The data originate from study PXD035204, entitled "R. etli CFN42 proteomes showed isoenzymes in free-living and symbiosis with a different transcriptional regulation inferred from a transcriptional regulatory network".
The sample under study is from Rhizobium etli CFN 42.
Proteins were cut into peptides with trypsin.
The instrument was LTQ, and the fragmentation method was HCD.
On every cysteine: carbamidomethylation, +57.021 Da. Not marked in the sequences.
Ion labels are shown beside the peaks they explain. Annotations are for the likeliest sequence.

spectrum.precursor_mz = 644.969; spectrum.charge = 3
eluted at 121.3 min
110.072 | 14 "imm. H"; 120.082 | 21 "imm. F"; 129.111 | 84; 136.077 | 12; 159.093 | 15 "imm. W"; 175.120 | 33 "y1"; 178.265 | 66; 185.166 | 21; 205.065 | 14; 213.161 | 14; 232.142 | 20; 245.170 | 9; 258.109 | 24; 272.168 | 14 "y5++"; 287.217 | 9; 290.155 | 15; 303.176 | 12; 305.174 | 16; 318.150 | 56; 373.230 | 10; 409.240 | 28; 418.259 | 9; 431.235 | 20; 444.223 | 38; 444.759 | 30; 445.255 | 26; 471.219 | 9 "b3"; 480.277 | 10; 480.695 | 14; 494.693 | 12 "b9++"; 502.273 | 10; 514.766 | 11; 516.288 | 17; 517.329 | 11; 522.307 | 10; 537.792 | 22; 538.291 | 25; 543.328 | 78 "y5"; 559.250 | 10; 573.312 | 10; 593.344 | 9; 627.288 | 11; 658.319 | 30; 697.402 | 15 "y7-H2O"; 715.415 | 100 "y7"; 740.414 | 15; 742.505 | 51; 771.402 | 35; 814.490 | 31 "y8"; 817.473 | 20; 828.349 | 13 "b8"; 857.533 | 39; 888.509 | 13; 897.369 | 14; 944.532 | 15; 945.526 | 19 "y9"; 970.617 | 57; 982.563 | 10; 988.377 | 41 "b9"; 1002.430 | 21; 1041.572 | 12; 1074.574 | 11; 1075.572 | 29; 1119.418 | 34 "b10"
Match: WFHN[+0.9840]GGAGCMVATPSLAR (confidence 0.80)